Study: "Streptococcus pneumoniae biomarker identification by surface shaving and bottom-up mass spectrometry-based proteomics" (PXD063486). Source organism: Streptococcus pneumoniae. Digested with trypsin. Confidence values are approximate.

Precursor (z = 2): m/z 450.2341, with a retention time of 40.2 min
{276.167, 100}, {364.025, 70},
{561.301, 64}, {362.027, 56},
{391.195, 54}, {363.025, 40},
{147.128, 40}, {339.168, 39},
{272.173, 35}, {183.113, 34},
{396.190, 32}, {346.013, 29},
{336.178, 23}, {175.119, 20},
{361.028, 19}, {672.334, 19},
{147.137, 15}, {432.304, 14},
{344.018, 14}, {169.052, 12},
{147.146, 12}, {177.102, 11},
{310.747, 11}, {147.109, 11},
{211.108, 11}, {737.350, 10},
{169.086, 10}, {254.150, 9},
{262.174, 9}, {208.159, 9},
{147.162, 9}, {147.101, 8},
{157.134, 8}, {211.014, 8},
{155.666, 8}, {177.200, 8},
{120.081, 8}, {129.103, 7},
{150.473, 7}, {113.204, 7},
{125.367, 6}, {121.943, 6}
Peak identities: y1 +R at 175.119; y2 +T at 276.167; y3 +D at 391.195; y5 +GI at 561.301; b2 +[Gln->pyro-Glu]-QV at 211.108; b3 +Q at 339.168; b4 +G at 396.190; y6-NH3 at 672.334; y6-H2O++ at 336.178; a2 at 183.113
Match: [Gln->pyro-Glu]-QVQGIDTR
ID confidence: 0.99
Modifications: cyclisation to pyroglutamate on the N-terminus; Precursor error: +3.1 ppm; Matched intensity: 43%